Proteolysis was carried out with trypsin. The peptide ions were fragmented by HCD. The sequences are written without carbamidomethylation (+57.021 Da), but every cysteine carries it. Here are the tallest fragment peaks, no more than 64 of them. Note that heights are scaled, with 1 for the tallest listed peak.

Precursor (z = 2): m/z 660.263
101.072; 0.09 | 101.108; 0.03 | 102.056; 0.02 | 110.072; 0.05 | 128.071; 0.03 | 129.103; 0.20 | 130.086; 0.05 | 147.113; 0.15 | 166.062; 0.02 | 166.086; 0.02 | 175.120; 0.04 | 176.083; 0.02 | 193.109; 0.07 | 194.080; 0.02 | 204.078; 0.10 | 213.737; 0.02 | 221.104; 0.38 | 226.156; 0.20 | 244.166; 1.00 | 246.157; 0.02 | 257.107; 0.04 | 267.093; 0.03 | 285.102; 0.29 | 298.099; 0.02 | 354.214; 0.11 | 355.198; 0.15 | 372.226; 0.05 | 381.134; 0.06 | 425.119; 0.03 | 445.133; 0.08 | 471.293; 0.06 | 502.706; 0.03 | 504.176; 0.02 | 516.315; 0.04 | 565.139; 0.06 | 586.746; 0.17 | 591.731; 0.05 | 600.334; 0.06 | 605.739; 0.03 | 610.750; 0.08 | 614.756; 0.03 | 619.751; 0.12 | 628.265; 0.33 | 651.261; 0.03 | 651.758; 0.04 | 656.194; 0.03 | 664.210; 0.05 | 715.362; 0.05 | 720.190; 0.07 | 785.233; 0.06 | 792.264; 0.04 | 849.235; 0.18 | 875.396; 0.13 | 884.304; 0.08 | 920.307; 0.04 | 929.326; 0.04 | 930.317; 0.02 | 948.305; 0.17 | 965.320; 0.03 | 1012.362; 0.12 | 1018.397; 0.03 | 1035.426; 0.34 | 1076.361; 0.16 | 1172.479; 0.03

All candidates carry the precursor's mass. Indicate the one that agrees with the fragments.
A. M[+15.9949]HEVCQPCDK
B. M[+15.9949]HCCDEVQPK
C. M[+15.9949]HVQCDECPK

Final answer: B, M[+15.9949]HCCDEVQPK. b and y ion matches: 5 for A, 17 for B and 7 for C.

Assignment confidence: confident, 99%
Assignments: Q immonium = 101.072 | K immonium = 101.108 | E immonium = 102.056 | H immonium = 110.072 | y1-H2O = 129.103 | y1-NH3 = 130.086 | y1 = 147.113 | b2-CH4SO = 221.104 | y2-H2O = 226.156 | y2 = 244.166 | a2 = 257.107 | b2-H2O = 267.093 | b2 = 285.102 | int HC = 298.099 | y3-H2O = 354.214 | y3-NH3 = 355.198 | y3 = 372.226 | b3-CH4SO = 381.134 | b6++ = 425.119 | b3 = 445.133 | y4 = 471.293 | int CDEV = 504.176 | int CCDE = 565.139 | y9++ = 586.746 | y5 = 600.334 | precursor-CH4SO++ = 628.265 | precursor-H2O++ = 651.261 | precursor-NH3++ = 651.758 | b5-CH4SO = 656.194 | y6 = 715.362 | b5 = 720.190 | b6-CH4SO = 785.233 | b6 = 849.235 | y7 = 875.396 | b7-CH4SO = 884.304 | a7 = 920.307 | b7 = 948.305 | b8-CH4SO = 1012.362 | y8-NH3 = 1018.397 | y8 = 1035.426 | b8 = 1076.361 | y9 = 1172.479